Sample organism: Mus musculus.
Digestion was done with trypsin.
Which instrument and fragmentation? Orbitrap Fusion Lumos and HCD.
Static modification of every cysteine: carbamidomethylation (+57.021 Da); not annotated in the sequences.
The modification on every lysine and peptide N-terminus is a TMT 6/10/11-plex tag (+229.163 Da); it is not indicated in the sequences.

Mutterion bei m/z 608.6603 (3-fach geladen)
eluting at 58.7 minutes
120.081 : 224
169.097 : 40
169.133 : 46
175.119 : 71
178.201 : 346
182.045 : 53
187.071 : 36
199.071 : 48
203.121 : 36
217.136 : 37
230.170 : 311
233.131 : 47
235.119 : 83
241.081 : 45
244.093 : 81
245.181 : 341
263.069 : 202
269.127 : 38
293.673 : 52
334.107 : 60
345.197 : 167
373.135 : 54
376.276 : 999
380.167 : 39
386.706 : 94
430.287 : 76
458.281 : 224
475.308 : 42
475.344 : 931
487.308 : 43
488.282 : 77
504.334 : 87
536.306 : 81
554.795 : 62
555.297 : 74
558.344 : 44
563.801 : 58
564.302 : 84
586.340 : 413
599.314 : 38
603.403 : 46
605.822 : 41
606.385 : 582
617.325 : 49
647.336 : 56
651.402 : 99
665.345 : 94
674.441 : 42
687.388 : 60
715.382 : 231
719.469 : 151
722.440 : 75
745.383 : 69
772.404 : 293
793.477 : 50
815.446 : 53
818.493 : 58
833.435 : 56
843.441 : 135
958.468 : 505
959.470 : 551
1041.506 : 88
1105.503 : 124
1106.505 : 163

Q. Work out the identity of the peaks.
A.
ion	m/z
int EG	187.071
intact tag	230.170
int GAD	244.093
int DM[Oxidation]	263.069
int ADM[Oxidation]	334.107
b1	345.197
int EGAD	373.135
y1	376.276
a2	430.287
b2	458.281
y2	475.344
y8²⁺	555.297
a3	558.344
b3	586.340
y3	606.385
a4	687.388
b4	715.382
y4	719.469
b5	772.404
a6	815.446
b6	843.441
b7	958.468
b7+i	959.470
b8-CH4SO	1041.506
b8	1105.503
b8+i	1106.505

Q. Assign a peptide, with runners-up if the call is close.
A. DIQEGADM[Oxidation]LMVK
Match probability: 99%
Other contenders: nothing close

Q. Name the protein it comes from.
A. Delta-aminolevulinic acid dehydratase (Alad, P10518), residues 241 to 252.

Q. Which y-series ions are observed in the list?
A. y1, y2, y3, y4 and y8.

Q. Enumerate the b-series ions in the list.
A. b1, b2, b3, b4, b5, b6, b7 and b8.